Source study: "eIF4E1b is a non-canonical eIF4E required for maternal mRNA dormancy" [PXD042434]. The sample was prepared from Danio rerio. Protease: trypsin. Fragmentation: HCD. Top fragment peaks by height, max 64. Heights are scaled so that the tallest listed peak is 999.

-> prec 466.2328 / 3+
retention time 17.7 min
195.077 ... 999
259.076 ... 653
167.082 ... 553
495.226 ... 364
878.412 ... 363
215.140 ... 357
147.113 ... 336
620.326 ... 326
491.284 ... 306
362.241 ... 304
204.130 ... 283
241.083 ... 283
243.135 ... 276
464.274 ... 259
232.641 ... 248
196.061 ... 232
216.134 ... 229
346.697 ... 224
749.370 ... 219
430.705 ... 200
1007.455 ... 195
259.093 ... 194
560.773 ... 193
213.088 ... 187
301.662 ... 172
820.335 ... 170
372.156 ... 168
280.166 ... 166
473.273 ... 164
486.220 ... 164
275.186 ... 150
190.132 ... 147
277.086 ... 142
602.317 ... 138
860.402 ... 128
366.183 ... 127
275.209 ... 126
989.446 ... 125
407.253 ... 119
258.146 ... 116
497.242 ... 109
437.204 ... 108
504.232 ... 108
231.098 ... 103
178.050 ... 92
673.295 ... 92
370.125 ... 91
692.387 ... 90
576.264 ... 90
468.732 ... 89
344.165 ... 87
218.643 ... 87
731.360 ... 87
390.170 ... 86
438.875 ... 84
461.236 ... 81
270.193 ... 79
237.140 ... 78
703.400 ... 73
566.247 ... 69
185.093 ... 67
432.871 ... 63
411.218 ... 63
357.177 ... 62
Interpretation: RLHGLDEDGEQK
How sure: firm, 99%
Modifications: none
Chemical formula: C57H93N19O22
Monoisotopic mass: 1395.6743 Da
Error: +1.7 ppm
Matched intensity: 19%
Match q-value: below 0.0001
Protein match: DNA replication licensing factor MCM4 (mcm4, Q6NZV2)
Species: Danio rerio
Measured neutral mass: 1395.677 Da
Peak identities: 147.113 is y1 | 204.130 is b3++ | 232.641 is b4++ | 258.146 is y2-NH3 | 270.193 is b2 | 346.697 is b6++ | 407.253 is b3 | 411.218 is b7++ | 461.236 is y4 | 464.274 is b4 | 468.732 is b8++ | 497.242 is b9++ | 576.264 is y5 | 692.387 is b6 | 820.335 is y7
Looks chimeric with: EM[Oxidation]LEEEEESKK, charge 3, m/z 466.21; its peaks: 275.209 is y2 | 277.086 is b2 | 362.241 is y3 | 390.170 is b3 | 491.284 is y4 | 620.326 is y5 | 749.370 is y6 | 878.412 is y7 | 1007.455 is y8